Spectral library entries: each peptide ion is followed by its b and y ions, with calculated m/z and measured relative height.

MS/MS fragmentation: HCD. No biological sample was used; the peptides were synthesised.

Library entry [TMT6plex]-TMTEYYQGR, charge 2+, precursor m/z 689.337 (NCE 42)
* 175.119 52 y1
* 232.140 17 y2
* 331.218 37 b1
* 360.199 9 y3
* 462.258 21 b2
* 523.262 8 y4
* 563.306 24 b3
* 686.326 37 y5
* 692.349 100 b4
* 815.368 8 y6
* 855.412 49 b5
* 916.416 13 y7
* 1018.475 8 b6
* 1047.456 15 y8

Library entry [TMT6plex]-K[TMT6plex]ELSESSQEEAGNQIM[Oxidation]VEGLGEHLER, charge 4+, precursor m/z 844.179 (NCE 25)
* 740.369 67 y6
* 803.422 67 b10²⁺
* 838.941 67 b11²⁺
* 867.452 33 b12²⁺
* 910.474 67 y8
* 924.473 33 b13²⁺
* 988.502 100 b14²⁺
* 1039.517 67 y9
* 1045.044 67 b15²⁺
* 1138.585 33 y10
* 1285.620 67 y11

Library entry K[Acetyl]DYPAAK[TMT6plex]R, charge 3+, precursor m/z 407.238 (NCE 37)
* 175.119 15 y1
* 266.692 1 y2²⁺
* 286.140 17 b2
* 302.211 4 y3²⁺
* 337.729 7 y4²⁺
* 386.256 83 y5²⁺
* 449.203 5 b3
* 467.787 100 y6²⁺
* 525.301 51 y7²⁺
* 603.414 1 y3
* 674.451 2 y4
* 771.504 4 y5

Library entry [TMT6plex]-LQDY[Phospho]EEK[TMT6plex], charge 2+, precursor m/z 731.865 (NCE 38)
* 343.254 78 b1
* 376.276 89 y1
* 471.313 43 b2
* 505.318 43 y2
* 586.340 100 b3
* 634.361 18 y3
* 829.369 9 b4
* 877.391 38 y4
* 958.412 12 b5
* 992.418 17 y5
* 1087.455 15 b6

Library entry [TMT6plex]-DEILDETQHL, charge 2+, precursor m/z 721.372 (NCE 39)
* 269.161 89 y2
* 345.197 45 b1
* 474.240 90 b2
* 498.267 3 y4
* 587.324 80 b3
* 627.310 1 y5
* 655.825 1 b9²⁺
* 700.408 43 b4
* 742.337 1 y6
* 815.435 100 b5
* 855.421 1 y7
* 944.477 38 b6
* 1045.525 14 b7
* 1173.584 8 b8